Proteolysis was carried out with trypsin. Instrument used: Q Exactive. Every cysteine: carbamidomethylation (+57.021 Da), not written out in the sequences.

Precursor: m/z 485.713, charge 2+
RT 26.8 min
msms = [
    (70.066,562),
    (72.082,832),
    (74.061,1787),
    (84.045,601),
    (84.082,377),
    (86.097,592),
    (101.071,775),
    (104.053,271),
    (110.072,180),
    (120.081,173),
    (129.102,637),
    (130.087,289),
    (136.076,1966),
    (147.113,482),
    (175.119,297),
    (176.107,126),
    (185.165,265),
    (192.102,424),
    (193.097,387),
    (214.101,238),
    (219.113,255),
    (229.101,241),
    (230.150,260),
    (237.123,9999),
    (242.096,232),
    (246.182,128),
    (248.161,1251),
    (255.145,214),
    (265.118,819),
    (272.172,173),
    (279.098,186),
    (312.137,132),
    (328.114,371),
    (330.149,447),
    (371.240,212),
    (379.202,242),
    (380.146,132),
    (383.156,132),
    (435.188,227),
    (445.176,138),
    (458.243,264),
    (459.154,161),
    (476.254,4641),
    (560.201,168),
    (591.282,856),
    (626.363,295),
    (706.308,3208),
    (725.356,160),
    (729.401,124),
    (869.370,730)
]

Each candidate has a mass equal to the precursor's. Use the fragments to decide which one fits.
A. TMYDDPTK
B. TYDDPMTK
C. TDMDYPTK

Option B: TYDDPMTK.

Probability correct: 99%
Peak identities: P immonium (70.066), a1 (74.061), K-17 immonium (84.082), M immonium (104.053), y1-18 (129.102), y1-17 (130.087), Y immonium (136.076), y1 (147.113), int. PM (229.101), y2-18 (230.150), a2 (237.123), y2 (248.161), b2 (265.118), int. YD (279.098), int. PMT-18 (312.137), int. DDP (328.114), int. PMT (330.149), y3 (379.202), b3 (380.146), y7^2 (435.188), int. DPMT (445.176), y4-18 (458.243), int. DDPM (459.154), y4 (476.254), y5 (591.282), y6 (706.308), y7 (869.370)